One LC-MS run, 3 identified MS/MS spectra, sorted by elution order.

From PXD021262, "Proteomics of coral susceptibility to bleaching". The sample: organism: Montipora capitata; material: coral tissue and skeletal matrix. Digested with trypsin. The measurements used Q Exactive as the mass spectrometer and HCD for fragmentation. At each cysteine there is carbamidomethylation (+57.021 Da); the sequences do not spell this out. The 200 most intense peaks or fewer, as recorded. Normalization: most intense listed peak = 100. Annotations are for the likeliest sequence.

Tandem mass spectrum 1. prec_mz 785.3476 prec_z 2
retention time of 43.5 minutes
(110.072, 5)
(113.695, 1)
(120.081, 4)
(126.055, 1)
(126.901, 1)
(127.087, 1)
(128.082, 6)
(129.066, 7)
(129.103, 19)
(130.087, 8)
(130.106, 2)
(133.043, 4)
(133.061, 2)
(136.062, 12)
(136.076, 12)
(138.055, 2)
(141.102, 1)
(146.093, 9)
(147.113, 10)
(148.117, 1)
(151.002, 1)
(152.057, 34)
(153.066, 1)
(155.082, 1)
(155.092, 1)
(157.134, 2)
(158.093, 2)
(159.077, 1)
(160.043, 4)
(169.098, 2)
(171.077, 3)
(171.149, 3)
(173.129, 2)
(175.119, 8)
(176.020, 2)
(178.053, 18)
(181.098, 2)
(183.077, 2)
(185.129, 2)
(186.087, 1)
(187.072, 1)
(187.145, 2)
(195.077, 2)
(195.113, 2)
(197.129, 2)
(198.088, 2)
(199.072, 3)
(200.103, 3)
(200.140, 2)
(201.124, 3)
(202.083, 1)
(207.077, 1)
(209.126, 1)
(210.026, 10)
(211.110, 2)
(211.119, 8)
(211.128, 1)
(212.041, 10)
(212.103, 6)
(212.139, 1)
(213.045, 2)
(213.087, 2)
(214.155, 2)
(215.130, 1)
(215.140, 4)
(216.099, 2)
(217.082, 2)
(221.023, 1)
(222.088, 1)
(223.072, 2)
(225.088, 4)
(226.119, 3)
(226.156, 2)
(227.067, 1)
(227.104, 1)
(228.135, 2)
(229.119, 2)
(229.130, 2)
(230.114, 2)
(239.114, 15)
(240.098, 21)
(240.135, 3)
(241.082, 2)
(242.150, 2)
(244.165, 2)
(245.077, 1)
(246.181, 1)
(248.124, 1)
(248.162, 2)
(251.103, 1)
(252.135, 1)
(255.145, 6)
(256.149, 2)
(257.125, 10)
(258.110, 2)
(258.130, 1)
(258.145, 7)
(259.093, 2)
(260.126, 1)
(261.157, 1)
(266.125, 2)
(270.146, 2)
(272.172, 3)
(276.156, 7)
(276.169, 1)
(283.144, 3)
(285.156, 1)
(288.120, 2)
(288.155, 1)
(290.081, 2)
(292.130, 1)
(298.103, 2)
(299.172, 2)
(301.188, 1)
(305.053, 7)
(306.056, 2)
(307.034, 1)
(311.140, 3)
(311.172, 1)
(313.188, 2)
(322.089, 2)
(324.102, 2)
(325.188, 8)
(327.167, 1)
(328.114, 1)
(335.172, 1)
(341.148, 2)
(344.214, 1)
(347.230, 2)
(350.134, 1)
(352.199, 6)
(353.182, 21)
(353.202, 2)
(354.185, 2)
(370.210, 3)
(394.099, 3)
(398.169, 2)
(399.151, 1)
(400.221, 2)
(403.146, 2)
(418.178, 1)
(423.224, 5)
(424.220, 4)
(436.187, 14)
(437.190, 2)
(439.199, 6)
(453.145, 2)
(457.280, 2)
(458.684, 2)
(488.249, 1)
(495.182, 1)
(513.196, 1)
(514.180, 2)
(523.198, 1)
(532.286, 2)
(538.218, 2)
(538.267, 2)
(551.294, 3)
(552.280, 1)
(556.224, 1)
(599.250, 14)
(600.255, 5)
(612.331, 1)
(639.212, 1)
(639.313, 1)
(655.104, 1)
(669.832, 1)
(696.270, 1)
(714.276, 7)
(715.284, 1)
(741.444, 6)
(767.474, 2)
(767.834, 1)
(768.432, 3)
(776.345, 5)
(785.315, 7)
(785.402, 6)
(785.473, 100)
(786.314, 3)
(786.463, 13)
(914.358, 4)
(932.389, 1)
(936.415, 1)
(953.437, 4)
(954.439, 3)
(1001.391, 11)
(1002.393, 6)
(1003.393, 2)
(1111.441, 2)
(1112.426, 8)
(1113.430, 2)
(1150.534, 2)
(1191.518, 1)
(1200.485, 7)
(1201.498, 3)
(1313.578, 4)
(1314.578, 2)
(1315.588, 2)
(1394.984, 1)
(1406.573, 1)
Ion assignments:
129.103 → y1-H2O
130.087 → y1-NH3
130.106 → y1-H2O iso1
133.043 → imm(C(cam))
136.076 → imm(Y)
147.113 → y1
148.117 → y1 iso1
229.130 → a2
239.114 → b2-H2O
240.098 → b2-NH3
257.125 → b2
258.130 → b2 iso1
258.145 → y2-H2O
276.156 → y2
288.120 → internal-SEA
313.188 → internal-QLA
350.134 → internal-ADY
352.199 → b3-H2O
353.182 → b3-NH3
353.202 → b3-H2O iso1
354.185 → b3-NH3 iso1
370.210 → b3
400.221 → internal-LAQS
403.146 → internal-SEAD
418.178 → y3-H2O
424.220 → b4-NH3
436.187 → y3
437.190 → y3 iso1
453.145 → internal-YCE
551.294 → b5-H2O
552.280 → b5-NH3
556.224 → y9-H2O 2+
599.250 → y4
600.255 → y4 iso1
639.313 → b6-NH3
696.270 → y5-H2O
714.276 → y5
715.284 → y5 iso1
776.345 → p-H2O 2+
914.358 → y7
953.437 → b9-H2O
954.439 → b9-H2O iso1
1001.391 → y8
1002.393 → y8 iso1
1003.393 → y8 iso2
1111.441 → y9-H2O
1112.426 → y9-NH3
1113.430 → y9-NH3 iso1
1200.485 → y10
1201.498 → y10 iso1
1313.578 → y11
1314.578 → y11 iso1
1315.588 → y11 iso2
Peptide call: QQLAQSEADYCEK
Chance of being right: 99%
Explained intensity: 36%; Residues the ladder does not order: A4-Q5, E7-A8

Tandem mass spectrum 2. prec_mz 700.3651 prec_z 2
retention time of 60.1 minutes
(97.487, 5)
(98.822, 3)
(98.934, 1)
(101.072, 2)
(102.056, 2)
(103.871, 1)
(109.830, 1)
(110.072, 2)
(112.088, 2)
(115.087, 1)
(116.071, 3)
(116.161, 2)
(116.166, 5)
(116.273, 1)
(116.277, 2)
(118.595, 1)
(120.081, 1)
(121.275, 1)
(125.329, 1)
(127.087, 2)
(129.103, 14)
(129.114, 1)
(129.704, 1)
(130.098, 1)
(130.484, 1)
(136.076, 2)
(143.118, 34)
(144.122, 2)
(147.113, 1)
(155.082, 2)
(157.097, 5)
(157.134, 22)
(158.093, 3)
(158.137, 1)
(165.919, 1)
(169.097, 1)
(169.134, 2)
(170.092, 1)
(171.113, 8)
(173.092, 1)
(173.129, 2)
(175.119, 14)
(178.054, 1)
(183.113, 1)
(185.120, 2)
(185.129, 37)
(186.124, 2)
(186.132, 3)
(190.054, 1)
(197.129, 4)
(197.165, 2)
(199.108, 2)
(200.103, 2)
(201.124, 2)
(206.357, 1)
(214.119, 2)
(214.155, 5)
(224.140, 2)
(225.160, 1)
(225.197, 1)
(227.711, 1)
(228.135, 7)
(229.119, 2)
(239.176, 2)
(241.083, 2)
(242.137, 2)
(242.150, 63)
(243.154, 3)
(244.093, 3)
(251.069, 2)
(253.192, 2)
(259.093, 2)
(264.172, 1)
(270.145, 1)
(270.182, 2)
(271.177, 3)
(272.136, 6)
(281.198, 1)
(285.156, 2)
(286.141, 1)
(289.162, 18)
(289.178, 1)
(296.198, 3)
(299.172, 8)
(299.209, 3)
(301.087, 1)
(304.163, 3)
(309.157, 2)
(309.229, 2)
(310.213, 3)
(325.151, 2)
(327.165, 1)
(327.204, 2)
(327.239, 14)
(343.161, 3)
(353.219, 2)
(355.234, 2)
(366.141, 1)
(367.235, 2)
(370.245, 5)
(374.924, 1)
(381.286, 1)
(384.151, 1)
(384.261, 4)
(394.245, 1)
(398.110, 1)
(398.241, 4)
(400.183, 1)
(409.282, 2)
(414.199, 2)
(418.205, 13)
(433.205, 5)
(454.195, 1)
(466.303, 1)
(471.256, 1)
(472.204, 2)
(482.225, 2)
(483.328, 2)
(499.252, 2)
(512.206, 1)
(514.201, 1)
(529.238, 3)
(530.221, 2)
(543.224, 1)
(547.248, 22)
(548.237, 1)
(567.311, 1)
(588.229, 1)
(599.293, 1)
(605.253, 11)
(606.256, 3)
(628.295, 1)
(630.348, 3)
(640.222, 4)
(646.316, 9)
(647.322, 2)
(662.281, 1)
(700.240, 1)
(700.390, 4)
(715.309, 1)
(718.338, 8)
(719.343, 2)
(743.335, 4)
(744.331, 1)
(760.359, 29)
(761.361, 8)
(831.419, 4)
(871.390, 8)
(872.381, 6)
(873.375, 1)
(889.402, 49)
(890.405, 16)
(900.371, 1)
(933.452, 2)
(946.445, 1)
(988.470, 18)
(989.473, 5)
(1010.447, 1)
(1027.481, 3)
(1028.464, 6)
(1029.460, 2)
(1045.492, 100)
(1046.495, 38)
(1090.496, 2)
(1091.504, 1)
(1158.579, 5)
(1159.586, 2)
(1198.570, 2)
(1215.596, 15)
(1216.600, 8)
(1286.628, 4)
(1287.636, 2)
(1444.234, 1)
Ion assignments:
102.056 → imm(E)
112.088 → imm(R-NH3)
129.103 → internal-GV-CO
129.114 → imm(R)
143.118 → internal-GI-CO
144.122 → internal-GI-CO iso1
157.097 → internal-GV
157.134 → a2
158.093 → y1-NH3
158.137 → a2 iso1
171.113 → internal-GI
175.119 → y1
185.129 → b2
186.124 → internal-NV-CO
186.132 → b2 iso1
201.124 → internal-VE-CO
214.119 → internal-NV
214.155 → a3
224.140 → b3-H2O
228.135 → internal-GIG
229.119 → internal-VE
241.083 → internal-EE-H2O
242.150 → b3
243.154 → b3 iso1
244.093 → internal-EN
259.093 → internal-EE
270.182 → internal-IGV
272.136 → y2-NH3
286.141 → internal-GVE
289.162 → y2
299.172 → internal-AGIG
325.151 → internal-VEN-H2O
327.204 → internal-GIGV
327.239 → a4
343.161 → internal-VEN
355.234 → b4
394.245 → b5-H2O
400.183 → internal-GVEN
418.205 → y3
472.204 → internal-ENVE
529.238 → y4-H2O
530.221 → y4-NH3
547.248 → y4
599.293 → y11-H2O 2+
646.316 → y5
647.322 → y5 iso1
743.335 → y6-NH3
760.359 → y6
761.361 → y6 iso1
871.390 → y7-H2O
872.381 → y7-NH3
889.402 → y7
890.405 → y7 iso1
988.470 → y8
989.473 → y8 iso1
1027.481 → y9-H2O
1028.464 → y9-NH3
1029.460 → y9-NH3 iso1
1045.492 → y9
1046.495 → y9 iso1
1158.579 → y10
1159.586 → y10 iso1
1198.570 → y11-NH3
1215.596 → y11
1216.600 → y11 iso1
1286.628 → y12
1287.636 → y12 iso1
Peptide call: LAGIGVENVEENR
Chance of being right: 99%
Explained intensity: 77%; Residues the ladder does not order: none

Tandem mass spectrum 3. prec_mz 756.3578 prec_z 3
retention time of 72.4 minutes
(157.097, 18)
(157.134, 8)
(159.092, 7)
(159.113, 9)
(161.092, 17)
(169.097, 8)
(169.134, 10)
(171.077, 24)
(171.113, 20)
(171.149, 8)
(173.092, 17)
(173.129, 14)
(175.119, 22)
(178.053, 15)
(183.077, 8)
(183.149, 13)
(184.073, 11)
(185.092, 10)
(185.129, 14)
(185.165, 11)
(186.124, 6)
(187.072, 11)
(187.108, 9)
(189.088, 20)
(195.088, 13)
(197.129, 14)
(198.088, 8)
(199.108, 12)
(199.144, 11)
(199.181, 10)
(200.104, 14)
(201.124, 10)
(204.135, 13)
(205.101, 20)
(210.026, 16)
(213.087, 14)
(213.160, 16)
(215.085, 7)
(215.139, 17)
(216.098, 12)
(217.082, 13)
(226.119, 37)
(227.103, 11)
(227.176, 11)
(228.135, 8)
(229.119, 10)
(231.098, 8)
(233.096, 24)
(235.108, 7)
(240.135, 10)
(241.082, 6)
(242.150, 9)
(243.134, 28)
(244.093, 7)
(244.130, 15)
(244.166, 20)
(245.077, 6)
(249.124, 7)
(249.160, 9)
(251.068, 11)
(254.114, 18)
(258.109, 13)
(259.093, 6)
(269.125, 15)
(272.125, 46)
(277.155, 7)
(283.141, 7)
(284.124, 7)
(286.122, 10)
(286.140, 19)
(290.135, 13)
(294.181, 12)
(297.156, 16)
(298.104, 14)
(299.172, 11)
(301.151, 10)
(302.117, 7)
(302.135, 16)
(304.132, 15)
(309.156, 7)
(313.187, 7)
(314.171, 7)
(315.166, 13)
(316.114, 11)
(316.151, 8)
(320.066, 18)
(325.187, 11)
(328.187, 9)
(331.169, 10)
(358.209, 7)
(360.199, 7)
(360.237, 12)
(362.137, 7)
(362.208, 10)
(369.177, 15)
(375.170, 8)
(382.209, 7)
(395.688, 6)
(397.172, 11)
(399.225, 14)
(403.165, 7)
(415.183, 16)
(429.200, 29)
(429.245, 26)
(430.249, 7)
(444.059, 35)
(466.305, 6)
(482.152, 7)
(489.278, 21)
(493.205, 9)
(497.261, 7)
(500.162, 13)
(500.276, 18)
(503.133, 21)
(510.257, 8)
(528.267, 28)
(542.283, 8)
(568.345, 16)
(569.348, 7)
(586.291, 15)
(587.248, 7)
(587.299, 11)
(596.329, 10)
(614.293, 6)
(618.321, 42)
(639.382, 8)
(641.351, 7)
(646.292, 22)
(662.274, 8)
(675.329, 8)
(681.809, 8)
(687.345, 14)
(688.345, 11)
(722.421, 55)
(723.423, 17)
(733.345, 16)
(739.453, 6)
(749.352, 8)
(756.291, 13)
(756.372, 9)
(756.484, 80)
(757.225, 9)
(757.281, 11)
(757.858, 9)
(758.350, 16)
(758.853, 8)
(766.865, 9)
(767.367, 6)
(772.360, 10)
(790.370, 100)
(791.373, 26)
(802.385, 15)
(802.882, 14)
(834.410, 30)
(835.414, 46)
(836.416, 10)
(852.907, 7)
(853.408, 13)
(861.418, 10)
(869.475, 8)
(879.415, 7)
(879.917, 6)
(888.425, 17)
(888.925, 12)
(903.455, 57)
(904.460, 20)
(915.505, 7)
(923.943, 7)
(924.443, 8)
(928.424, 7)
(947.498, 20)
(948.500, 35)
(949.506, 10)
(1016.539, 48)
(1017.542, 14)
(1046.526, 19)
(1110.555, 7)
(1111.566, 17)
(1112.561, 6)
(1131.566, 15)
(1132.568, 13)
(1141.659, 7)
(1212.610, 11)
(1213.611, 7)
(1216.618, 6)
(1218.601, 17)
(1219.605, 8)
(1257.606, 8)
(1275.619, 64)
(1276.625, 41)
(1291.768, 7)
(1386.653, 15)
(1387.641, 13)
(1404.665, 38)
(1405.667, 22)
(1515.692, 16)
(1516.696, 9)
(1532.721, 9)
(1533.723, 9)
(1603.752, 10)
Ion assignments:
161.092 → a2
171.077 → b2-H2O
186.124 → y2-H2O
187.108 → y2-NH3
189.088 → b2
204.135 → y2
226.119 → internal-AAT-H2O
244.130 → internal-AAT
272.125 → b3-H2O
286.122 → internal-TMA-H2O
286.140 → internal-LGD
290.135 → b3
301.151 → y5-NH3 2+
304.132 → internal-TMA
315.166 → internal-AATA
316.151 → internal-SDL
360.237 → y3
375.170 → internal-TMAA
395.688 → y7 2+
399.225 → internal-DLLG
403.165 → b4-H2O
415.183 → internal-LGDE
489.278 → y4
618.321 → y5
646.292 → b7-H2O
733.345 → y6
758.350 → y14-NH3 2+
758.853 → y14-NH3 2+ iso1
766.865 → y14 2+
767.367 → y14 2+ iso1
772.360 → y7-H2O
790.370 → y7
791.373 → y7 iso1
802.385 → y15 2+
802.882 → y15 2+ iso1
852.907 → y16 2+
853.408 → y16 2+ iso1
879.415 → y17-H2O 2+
879.917 → y17-H2O 2+ iso1
888.425 → y17 2+
888.925 → y17 2+ iso1
903.455 → y8
904.460 → y8 iso1
923.943 → y18 2+
924.443 → y18 2+ iso1
1016.539 → y9
1017.542 → y9 iso1
1131.566 → y10
1132.568 → y10 iso1
1218.601 → y11
1219.605 → y11 iso1
1257.606 → y12-H2O
1275.619 → y12
1276.625 → y12 iso1
1386.653 → y13-H2O
1404.665 → y13
1405.667 → y13 iso1
1515.692 → y14-NH3
1516.696 → y14-NH3 iso1
1532.721 → y14
1533.723 → y14 iso1
1603.752 → y15
Peptide call: TSTMAATAQEGSDLLGDEERGK
Chance of being right: 99%
Explained intensity: 39%; Residues the ladder does not order: T1-S2, G21-K22